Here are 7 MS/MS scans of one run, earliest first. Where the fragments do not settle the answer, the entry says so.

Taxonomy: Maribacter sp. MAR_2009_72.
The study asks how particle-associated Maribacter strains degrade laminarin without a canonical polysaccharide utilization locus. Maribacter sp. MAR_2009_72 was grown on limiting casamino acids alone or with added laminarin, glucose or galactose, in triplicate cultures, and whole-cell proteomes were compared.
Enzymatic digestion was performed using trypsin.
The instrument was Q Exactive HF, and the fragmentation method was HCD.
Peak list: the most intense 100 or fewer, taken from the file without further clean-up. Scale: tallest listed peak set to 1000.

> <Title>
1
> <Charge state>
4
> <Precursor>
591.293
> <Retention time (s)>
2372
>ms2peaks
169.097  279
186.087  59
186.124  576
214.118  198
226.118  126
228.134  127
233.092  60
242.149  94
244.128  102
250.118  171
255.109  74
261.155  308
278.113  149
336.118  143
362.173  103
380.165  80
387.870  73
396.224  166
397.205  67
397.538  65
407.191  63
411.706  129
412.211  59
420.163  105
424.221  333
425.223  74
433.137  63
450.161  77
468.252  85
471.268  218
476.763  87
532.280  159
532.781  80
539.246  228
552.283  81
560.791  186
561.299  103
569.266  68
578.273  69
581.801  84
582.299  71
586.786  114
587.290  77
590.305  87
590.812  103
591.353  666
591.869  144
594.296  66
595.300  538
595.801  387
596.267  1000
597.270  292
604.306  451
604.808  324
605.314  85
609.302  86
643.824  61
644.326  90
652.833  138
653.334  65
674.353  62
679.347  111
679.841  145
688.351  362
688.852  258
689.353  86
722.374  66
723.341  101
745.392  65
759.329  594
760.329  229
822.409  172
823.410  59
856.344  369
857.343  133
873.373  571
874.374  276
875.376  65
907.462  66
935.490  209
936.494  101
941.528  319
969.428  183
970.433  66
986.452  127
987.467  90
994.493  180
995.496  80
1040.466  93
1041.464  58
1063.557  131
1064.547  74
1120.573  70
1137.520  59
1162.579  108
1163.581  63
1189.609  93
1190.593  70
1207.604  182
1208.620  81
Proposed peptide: NVKDHEVLQGSPALNYGDYNK isolated at M+1 99%
Calculated mass: 2360.1397 Da
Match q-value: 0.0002
Annotated peaks:
ion	m/z
y2	261.16
y3	424.22
y4	539.25
y5	596.27
y6	759.33
y6 2+	380.17
y7	873.37
y8	986.45
b2	214.12
b5	594.30
b6	723.34
b6 2+	362.17
b7	822.41
b7 2+	411.71
b8	935.49
b8 2+	468.25
b9	1063.56
b9 2+	532.28
b10	1120.57
b10 2+	560.79
b11	1207.60
b11 2+	604.31
b12 2+	652.83
b13 2+	688.35
y2-NH3	244.13
y3-NH3	407.19
y7-NH3	856.34
y8-NH3	969.43
y9-NH3	1040.47
y10-NH3	1137.52
y10-NH3 2+	569.27
b10-NH3 2+	552.28
b11-H2O 2+	595.30
b12-H2O 2+	643.82
b12-NH3 2+	644.33
b13-H2O 2+	679.35
b13-NH3 2+	679.84
a2	186.12
parent-NH3 4+	586.79
PA internal	169.10
QG internal	186.09
LN internal	228.13
LQ internal	242.15
NY-CO internal	250.12
NY internal	278.11
YGD internal	336.12
PALN internal	396.22
NYGD internal	450.16
b7 2+ iso1	412.21
y3 iso1	425.22
b9 2+ iso1	532.78
b11-H2O 2+ iso1	595.80
y5 iso1	597.27
b11 2+ iso1	604.81
b11 2+ iso2	605.31
b12 2+ iso1	653.33
b13 2+ iso1	688.85
b13 2+ iso2	689.35
y6 iso1	760.33
b7 iso1	823.41
y7-NH3 iso1	857.34
y7 iso1	874.37
y7 iso2	875.38
b8 iso1	936.49
y8-NH3 iso1	970.43
y9-NH3 iso1	1041.46

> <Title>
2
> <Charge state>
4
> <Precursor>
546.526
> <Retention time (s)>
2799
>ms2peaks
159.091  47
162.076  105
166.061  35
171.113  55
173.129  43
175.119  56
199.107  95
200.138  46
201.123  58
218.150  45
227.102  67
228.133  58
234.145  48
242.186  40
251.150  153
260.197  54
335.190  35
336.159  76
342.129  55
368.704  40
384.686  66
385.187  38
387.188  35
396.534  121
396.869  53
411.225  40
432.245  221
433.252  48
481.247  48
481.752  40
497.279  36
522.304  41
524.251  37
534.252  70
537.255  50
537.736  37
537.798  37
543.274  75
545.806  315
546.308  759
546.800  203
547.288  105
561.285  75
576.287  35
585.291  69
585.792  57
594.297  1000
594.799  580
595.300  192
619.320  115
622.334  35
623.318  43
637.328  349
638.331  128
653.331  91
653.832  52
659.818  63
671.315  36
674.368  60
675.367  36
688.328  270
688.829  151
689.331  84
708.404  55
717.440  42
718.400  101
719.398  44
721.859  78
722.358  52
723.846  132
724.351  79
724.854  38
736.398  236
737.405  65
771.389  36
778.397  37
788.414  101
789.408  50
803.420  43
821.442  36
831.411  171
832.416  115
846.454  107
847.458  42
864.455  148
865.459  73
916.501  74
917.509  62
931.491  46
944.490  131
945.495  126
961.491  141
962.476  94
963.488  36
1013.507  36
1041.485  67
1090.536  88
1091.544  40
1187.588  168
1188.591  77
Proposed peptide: IHTGIDVAGMPEDELRETAK isolated at M+1 99%
Calculated mass: 2181.0736 Da
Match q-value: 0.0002
Annotated peaks:
ion	m/z
y2	218.15
y8	961.49
y8 2+	481.25
y9	1090.54
y10	1187.59
y10 2+	594.30
y10 3+	396.53
y11 2+	659.82
y12 2+	688.33
y13 2+	723.85
b2	251.15
b5	522.30
b6	637.33
b7	736.40
b7 2+	368.70
b9	864.46
y2-H2O	200.14
y2-NH3	201.12
y9-NH3 2+	537.26
y10-H2O 2+	585.29
b6-H2O	619.32
a7	708.40
parent 2+	1091.54
GI internal	171.11
PE-CO internal	199.11
PE internal	227.10
VAG internal	228.13
PED internal	342.13
TGID internal	387.19
y10 3+ iso1	396.87
y8 2+ iso1	481.75
y10-H2O 2+ iso1	585.79
y10 2+ iso1	594.80
y10 2+ iso2	595.30
b6 iso1	638.33
y12 2+ iso1	688.83
y12 2+ iso2	689.33
y13 2+ iso1	724.35
y13 2+ iso2	724.85
b7 iso1	737.41
b9 iso1	865.46
y10 iso1	1188.59

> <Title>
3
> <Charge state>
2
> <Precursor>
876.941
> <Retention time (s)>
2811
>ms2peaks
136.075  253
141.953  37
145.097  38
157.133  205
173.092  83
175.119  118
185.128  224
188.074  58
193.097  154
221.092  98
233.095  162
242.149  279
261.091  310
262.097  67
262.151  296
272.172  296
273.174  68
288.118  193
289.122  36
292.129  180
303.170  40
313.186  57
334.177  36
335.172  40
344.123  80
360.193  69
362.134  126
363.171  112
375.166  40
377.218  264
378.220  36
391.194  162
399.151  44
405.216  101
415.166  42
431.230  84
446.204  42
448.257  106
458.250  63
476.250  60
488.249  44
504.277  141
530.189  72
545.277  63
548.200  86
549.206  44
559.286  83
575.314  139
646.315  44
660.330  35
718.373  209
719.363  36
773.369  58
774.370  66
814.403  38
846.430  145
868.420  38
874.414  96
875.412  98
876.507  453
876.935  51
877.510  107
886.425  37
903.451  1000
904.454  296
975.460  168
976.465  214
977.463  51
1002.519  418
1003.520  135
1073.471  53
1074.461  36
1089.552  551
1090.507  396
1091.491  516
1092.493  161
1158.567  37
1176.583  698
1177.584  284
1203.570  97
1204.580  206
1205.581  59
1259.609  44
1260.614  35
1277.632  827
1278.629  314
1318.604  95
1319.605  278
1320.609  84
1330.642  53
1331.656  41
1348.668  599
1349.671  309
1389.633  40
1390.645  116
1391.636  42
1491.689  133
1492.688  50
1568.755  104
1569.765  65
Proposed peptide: ALGYATSSVGQE(+14.02)ALESR 90%
Calculated mass: 1751.8690 Da
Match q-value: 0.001
Annotated peaks:
ion	m/z
y1	175.12
y2	262.15
y3	391.19
y4	504.28
y5	575.31
y6	718.37
y7	846.43
y8	903.45
y9	1002.52
y10	1089.55
y10 2+	545.28
y11	1176.58
y12	1277.63
y13	1348.67
y15	1568.76
b2	185.13
b3	242.15
b4	405.22
b5	476.25
y8-NH3	886.43
y11-H2O	1158.57
b6-H2O	559.29
b7-H2O	646.32
a2	157.13
a4	377.22
a5	448.26
parent-NH3 2+	868.42
parent 2+	876.94
AT-CO internal	145.10
AT internal	173.09
GY-CO internal	193.10
GY internal	221.09
GYA internal	292.13
LGY internal	334.18
imm(Y)	136.08
a4 iso1	378.22
y8 iso1	904.45
y9 iso1	1003.52
y11 iso1	1177.58
y12 iso1	1278.63
y13 iso1	1349.67
y15 iso1	1569.77

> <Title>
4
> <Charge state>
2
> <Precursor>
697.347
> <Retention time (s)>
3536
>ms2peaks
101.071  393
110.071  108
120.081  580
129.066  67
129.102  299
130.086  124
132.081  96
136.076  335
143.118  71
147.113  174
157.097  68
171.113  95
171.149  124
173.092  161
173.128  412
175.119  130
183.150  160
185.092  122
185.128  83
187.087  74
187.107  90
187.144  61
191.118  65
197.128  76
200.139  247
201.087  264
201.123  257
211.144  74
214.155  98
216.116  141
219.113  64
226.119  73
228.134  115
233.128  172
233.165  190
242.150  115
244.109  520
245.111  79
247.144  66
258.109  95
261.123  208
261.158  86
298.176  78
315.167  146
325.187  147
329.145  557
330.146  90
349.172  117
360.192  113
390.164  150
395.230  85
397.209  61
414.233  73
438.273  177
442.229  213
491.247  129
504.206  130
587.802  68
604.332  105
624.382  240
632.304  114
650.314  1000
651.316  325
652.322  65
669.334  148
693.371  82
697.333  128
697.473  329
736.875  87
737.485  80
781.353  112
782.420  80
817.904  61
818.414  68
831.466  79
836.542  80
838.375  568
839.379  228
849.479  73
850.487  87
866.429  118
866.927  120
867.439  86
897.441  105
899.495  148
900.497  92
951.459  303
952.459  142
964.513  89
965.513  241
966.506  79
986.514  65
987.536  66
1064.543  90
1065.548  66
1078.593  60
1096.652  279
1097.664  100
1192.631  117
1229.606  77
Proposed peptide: AEQLLGMPGFSDK isolated at M+1 99%
Calculated mass: 1391.6755 Da
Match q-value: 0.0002
Annotated peaks:
ion	m/z
y1	147.11
y3	349.17
y6	650.31
y7	781.35
y8	838.38
y9	951.46
y10	1064.54
b2	201.09
b3	329.15
b4	442.23
b9	897.44
y1-H2O	129.10
y1-NH3	130.09
y6-H2O	632.30
y11-H2O 2+	587.80
a2	173.09
a4	414.23
PGFSD internal	504.21
imm(Q)	101.07
imm(F)	120.08
b3 iso1	330.15
y6 iso1	651.32
y6 iso2	652.32
y8 iso1	839.38
y9 iso1	952.46
y10 iso1	1065.55

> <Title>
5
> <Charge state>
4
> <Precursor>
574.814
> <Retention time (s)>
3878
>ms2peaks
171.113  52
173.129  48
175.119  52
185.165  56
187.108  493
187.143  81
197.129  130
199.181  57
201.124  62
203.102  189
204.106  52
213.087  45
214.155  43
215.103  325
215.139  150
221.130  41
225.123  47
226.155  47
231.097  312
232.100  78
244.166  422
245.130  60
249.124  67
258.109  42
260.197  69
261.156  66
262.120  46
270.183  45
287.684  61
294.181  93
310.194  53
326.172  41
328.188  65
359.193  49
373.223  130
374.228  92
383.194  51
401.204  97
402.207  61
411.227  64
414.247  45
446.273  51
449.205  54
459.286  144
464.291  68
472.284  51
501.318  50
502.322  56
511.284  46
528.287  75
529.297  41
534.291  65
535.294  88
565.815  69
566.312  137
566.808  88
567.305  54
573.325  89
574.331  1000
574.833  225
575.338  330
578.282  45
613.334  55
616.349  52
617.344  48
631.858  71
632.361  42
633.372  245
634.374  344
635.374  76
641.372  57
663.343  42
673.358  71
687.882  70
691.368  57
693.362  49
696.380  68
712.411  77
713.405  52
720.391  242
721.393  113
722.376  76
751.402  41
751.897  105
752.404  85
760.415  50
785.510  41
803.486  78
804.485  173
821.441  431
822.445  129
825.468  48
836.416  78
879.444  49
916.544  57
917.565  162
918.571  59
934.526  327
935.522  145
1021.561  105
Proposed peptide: IKEYLEQEIQSIKNDGLFK isolated at M+1 99%
Calculated mass: 2294.2158 Da
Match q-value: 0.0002
Annotated peaks:
ion	m/z
y2	294.18
y4	464.29
y6	693.36
y7	821.44
y7 2+	411.23
y8	934.53
y9	1021.56
y9 2+	511.28
y11 2+	631.86
y12 2+	696.38
y13 2+	760.42
b4	534.29
y4-H2O	446.27
y10-H2O 2+	566.31
y13-H2O 2+	751.40
y13-NH3 2+	751.90
b4 iso1	535.29
y11 2+ iso1	632.36
y13-NH3 2+ iso1	752.40
y7 iso1	822.45
y8 iso1	935.52

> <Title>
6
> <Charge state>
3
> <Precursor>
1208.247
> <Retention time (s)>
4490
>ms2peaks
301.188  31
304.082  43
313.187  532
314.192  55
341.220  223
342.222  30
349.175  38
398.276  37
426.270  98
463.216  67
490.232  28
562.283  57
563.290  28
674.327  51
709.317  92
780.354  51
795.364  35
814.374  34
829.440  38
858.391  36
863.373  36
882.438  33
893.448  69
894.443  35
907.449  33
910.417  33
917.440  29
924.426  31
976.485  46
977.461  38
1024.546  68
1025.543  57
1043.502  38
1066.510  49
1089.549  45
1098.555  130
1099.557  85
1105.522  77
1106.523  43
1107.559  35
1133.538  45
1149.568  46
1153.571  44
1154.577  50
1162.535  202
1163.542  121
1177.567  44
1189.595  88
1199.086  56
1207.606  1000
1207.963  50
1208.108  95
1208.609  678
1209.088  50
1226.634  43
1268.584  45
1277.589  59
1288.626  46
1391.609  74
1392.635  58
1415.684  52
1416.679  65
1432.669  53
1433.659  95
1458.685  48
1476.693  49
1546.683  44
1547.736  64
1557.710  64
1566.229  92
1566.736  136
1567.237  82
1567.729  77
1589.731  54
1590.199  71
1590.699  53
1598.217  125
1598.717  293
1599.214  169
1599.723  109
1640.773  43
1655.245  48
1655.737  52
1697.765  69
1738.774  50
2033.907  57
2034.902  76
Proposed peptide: IAQLPSEESSQIQKDLDEAFNDGPDLAM(+15.99)VNSDK isolated at M+2 75% or IAQLPSEESSQIQ(+0.98)KDLDEAFNDGPDLAM(+15.99)VNSDK isolated at M+1 5% or IAQLPSEESSQ(+0.98)IQKDLDEAFNDGPDLAM(+15.99)VNSDK isolated at M+1 5%
Deamidation and a 13C precursor both add about 1 Da.
Annotated peaks, taking the likeliest candidate:
ion	m/z
y3	349.18
y4	463.22
y5	562.28
y6	709.32
y7	780.35
y8	893.45
y10	1105.52
y11	1162.54
y13	1391.61
y16	1738.77
y29 2+	1598.22
b3	313.19
b4	426.27
y8-CH4SO	829.44
a4	398.28
b3 iso1	314.19
y5 iso1	563.29
y8 iso1	894.44
y10 iso1	1106.52
y11 iso1	1163.54
y29 2+ iso1	1598.72
y29 2+ iso2	1599.21
y29 2+ iso3	1599.72

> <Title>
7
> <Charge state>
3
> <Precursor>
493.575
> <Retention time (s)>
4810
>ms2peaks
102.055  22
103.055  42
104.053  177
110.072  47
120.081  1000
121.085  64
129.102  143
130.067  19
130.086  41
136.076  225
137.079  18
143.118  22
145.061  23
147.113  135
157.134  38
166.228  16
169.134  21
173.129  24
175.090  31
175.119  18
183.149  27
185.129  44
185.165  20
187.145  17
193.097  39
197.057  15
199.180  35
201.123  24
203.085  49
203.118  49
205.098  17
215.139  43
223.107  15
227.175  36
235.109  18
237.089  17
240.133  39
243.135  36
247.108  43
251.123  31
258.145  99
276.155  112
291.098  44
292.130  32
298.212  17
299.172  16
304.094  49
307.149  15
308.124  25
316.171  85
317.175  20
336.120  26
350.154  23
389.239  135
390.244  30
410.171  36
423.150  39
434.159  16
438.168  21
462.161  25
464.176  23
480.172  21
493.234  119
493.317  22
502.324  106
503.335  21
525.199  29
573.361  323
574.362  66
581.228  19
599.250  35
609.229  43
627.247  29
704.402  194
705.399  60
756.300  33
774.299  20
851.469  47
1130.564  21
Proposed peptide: SGYDGFFMALLEK isolated at M+1 99%
Calculated mass: 1476.6959 Da
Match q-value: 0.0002
Annotated peaks:
ion	m/z
y1	147.11
y2	276.16
y3	389.24
y4	502.32
y5	573.36
y6	704.40
y7	851.47
b2	145.06
b3	308.12
b4	423.15
b5	480.17
b6	627.25
y1-H2O	129.10
y1-NH3	130.09
y2-H2O	258.15
y2-NH3 2+	130.07
b5-H2O	462.16
b6-H2O	609.23
b7-H2O	756.30
a6	599.25
AL-CO internal	157.13
MA-CO internal	175.09
AL internal	185.13
LL-CO internal	199.18
MA internal	203.09
GF internal	205.10
LE-CO internal	215.14
LL internal	227.18
LE internal	243.14
ALL internal	298.21
MAL internal	316.17
GYD internal	336.12
FMA internal	350.15
imm(E)	102.06
imm(M)	104.05
imm(F)	120.08
imm(Y)	136.08
imm(F) iso1	121.09
imm(Y) iso1	137.08
MAL internal iso1	317.18
y3 iso1	390.24
y5 iso1	574.36
y6 iso1	705.40